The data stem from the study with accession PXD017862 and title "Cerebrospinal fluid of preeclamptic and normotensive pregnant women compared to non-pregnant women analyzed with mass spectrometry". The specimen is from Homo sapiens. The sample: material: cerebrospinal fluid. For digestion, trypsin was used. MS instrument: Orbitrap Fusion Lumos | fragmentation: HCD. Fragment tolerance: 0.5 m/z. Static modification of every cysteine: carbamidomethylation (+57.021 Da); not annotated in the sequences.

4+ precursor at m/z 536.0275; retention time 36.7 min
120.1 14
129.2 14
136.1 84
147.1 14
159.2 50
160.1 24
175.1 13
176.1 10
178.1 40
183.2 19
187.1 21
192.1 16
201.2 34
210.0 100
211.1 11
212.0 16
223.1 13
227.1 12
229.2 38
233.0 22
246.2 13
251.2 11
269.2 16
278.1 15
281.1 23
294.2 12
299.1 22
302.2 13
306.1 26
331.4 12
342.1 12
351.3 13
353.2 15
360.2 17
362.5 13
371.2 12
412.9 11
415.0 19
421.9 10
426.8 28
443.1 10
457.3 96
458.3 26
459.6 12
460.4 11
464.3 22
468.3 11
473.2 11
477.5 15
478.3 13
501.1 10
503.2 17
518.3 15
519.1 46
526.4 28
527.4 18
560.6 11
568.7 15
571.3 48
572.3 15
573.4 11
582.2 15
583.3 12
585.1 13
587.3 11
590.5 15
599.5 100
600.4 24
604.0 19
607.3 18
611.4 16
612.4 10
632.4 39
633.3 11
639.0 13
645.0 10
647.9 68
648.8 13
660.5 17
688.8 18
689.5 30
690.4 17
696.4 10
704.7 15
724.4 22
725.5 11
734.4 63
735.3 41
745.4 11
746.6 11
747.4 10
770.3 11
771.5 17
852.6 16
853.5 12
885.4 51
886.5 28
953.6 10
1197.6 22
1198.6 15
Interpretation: RGHLFLQTDQ(+0.98)PIYNPGQR
ID confidence: likely
Also possible: RGHLFLQ(+0.98)TDQPIYNPGQR [unlikely]
Too few site-determining ions to place the modification firmly.
Measured neutral mass: 2140.081 Da
Interpreted peaks for the first candidate: y1 = 175.1, y3 = 360.2, y4 = 457.3, y4^2 = 229.2, y5 = 571.3, y6 = 734.4, b3 = 351.3, b4 = 464.3, b4^2 = 233.0, b5 = 611.4, b6 = 724.4, b7 = 852.6, b8 = 953.6, b8^2 = 477.5, b10 = 1197.6, b10^2 = 599.5, b11^2 = 647.9, b12^2 = 704.7, a1 = 129.2, immonium F = 120.1, immonium Y = 136.1, y4 isotope = 458.3, y5 isotope = 572.3, b6 isotope = 725.5, b10 isotope = 1198.6